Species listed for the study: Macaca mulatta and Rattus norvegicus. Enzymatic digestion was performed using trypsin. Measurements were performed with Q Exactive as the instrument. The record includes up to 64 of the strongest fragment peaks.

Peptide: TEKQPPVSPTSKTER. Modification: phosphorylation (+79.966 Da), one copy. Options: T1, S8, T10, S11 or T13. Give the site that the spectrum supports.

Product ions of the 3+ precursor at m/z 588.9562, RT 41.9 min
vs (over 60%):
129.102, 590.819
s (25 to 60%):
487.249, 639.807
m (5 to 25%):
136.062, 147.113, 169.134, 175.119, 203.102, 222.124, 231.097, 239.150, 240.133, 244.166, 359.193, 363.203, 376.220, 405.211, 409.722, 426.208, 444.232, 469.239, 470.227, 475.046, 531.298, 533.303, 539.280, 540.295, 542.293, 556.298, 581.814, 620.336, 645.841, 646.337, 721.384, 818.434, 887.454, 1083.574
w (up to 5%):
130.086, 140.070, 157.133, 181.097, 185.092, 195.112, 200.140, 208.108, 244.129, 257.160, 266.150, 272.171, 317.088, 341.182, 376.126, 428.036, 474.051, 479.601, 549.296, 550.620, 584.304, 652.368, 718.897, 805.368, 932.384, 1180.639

The modification is located at S8, i.e. TEKQPPVS(ph)PTSKTER. Judged by y7(2+) at 409.722, y6 at 721.384 and y7 at 818.434, the fit is to S8 and not to T10. The assignment to S8 agrees with y7(2+) at 409.722, y5 at 620.336 and y7 at 818.434, while the assignment to S11 does not. Putting the modification on S8 matches y7(2+) at 409.722, y5 at 620.336 and y7 at 818.434; putting it on T13 does not.

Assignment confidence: 99%
Ions assigned: 175.12 (y1), 405.21 (y3), 533.30 (y4), 620.34 (y5), 721.38 (y6), 818.43 (y7), 409.72 (y7(2+)), 639.81 (y11(2+)), 231.10 (b2), 359.19 (b3), 487.25 (b4), 244.13 (b4(2+)), 584.30 (b5), 341.18 (b6(2+)), 887.45 (y8-H3PO4), 444.23 (y8-H3PO4(2+)), 1083.57 (y10-H3PO4), 542.29 (y10-H3PO4(2+)), 1180.64 (y11-H3PO4), 590.82 (y11-H3PO4(2+)), 718.90 (y13-H3PO4(2+)), 469.24 (b4-H2O), 470.23 (b4-NH3), 203.10 (a2), 556.30 (prec-H3PO4(3+)), 195.11 (internal-PP), 257.16 (internal-KQ)